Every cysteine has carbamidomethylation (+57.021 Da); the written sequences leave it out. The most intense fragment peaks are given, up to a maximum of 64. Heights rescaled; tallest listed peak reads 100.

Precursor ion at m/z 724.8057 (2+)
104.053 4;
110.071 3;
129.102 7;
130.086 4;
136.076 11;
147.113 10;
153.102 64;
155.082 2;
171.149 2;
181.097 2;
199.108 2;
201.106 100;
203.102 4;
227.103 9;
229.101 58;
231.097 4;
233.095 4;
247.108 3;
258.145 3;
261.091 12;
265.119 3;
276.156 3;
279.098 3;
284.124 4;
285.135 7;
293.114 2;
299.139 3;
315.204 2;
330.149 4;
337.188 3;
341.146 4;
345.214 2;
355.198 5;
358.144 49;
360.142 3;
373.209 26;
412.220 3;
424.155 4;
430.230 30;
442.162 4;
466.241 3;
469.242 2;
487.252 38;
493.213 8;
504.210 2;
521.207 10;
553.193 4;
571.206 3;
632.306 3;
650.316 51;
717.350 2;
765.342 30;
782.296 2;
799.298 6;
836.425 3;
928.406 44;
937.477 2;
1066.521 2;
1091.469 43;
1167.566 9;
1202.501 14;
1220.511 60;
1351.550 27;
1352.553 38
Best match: PMEYYDYGGPEK
Estimated confidence: 0.99
Modified residues: none
Intensity explained: 85%
Cleavages seen: 11 of 11
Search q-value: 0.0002
Precursor neutral mass: 1447.597 Da
Residues the ladder does not order: none
Labelled peaks:
147.113: y1+ +K
276.156: y2+ +E
373.209: y3+ +P
430.230: y4+ +G
487.252: y5+ +G
650.316: y6+ +Y
765.342: y7+ +D
928.406: y8+ +Y
1091.469: y9+ +Y
1220.511: y10+ +E
1351.550: y11+ +M
229.101: b2+ +PM
358.144: b3+ +E
521.207: b4+ +Y
799.298: b6+ +YD
129.102: y1-H2O+
130.086: y1-NH3+
258.145: y2-H2O+
355.198: y3-H2O+
412.220: y4-H2O+
469.242: y5-H2O+
632.306: y6-H2O+
1202.501: y10-H2O+
201.106: a2+
330.149: a3+
493.213: a4+
155.082: internal-GP
199.108: internal-PE-CO
227.103: internal-PE
233.095: internal-ME-CO
261.091: internal-ME
265.119: internal-EY-CO
279.098: internal-YD
284.124: internal-GPE
293.114: internal-EY
341.146: internal-GGPE
424.155: internal-MEY
442.162: internal-YYD
571.206: internal-EYYD
104.053: immonium M
136.076: immonium Y
1352.553: y11+ iso1

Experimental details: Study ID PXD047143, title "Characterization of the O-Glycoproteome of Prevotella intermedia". The analysed material came from Prevotella intermedia ATCC 25611 = DSM 20706. Conditions of this sample: strain: ATCC 25611. Enzyme: trypsin. The data come from Orbitrap Fusion Lumos.